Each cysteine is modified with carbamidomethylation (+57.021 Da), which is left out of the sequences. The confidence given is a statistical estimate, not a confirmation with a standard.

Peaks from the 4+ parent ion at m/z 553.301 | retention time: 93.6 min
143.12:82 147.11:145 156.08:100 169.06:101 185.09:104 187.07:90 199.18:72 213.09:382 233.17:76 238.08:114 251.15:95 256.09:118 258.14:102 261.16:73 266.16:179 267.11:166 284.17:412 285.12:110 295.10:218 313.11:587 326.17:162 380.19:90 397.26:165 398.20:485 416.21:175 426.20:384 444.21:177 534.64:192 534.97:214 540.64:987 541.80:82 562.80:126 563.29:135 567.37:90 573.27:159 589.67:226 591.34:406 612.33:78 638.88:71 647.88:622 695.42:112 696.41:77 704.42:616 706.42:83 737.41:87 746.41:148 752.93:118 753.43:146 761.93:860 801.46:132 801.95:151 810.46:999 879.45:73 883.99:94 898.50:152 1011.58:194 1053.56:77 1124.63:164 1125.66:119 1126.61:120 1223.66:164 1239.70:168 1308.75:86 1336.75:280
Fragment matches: 147.11 [y1] | 284.17 [y2] | 397.26 [y3] | 567.37 [y5] | 696.41 [y6] | 541.80 [y9^2] | 591.34 [y10^2] | 647.88 [y11^2] | 704.42 [y12^2] | 761.93 [y13^2] | 810.46 [y14^2] | 540.64 [y14^3] | 883.99 [y15^2] | 589.67 [y15^3] | 187.07 [b2] | 444.21 [b5] | 266.16 [y2-18] | 638.88 [y11-18^2] | 695.42 [y12-18^2] | 752.93 [y13-18^2] | 753.43 [y13-17^2] | 801.46 [y14-18^2] | 801.95 [y14-17^2] | 169.06 [b2-18] | 256.09 [b3-18] | 313.11 [b4-18] | 426.20 [b5-18] | 573.27 [b6-18] | 416.21 [a5] | 185.09 [internal PD-28] | 213.09 [internal PD] | 233.17 [internal LF-28] | 251.15 [internal IH] | 258.14 [internal SGL] | 261.16 [internal LF] | 326.17 [internal PDL]
Peptide candidates: {"EGSGLFPDLLVRETEAVIHK": "confident, 99%"}
Modifications: none | Formula: C99H160N26O31 | Intensity explained: 70% | Source protein: Dynein axonemal assembly factor 5 (DNAAF5, Q86Y56) | Residues: 815-834 | Species: Homo sapiens | Measured neutral mass: 2209.175 Da

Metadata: The sample originates from Homo sapiens. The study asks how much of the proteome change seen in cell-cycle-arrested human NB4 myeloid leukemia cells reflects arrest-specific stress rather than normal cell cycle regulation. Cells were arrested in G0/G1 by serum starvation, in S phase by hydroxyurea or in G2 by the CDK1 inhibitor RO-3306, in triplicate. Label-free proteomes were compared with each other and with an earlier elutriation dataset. Recorded for this sample: strain: NB4; material: cells; medium: RPMI-1640; method: label-free nanoLC-MS/MS, Q Exactive, Top10 HCD. The peptides come from proteins digested with trypsin. Fragment ions were generated by HCD.